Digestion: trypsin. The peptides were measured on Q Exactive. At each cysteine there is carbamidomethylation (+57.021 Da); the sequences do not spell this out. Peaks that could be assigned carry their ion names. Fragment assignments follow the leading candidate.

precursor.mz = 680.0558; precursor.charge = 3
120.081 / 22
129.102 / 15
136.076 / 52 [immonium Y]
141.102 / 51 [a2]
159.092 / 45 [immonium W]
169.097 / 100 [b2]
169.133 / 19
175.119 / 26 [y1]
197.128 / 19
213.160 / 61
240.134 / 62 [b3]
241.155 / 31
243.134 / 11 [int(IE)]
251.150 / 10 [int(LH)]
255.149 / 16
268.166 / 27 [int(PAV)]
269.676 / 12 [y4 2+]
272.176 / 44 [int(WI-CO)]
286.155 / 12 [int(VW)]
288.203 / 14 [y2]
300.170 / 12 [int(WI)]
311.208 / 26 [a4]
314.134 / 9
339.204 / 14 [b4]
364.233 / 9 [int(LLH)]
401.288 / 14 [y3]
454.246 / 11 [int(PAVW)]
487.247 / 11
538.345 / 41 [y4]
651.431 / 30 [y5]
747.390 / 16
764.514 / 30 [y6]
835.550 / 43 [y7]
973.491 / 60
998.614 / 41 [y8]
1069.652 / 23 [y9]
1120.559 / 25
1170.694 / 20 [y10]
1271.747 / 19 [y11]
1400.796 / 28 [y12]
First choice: APAVWIETTAYALLHILR
Confidence in the match: 99%
Modifications: none
Formula: C97H152N24O24
Calculated mass: 2037.1411 Da
Precursor mass error: +2.2 ppm
Intensity explained: 73%
Precursor neutral mass: 2037.146 Da
Order not fixed by the main ion series: A1-P2, W5-I6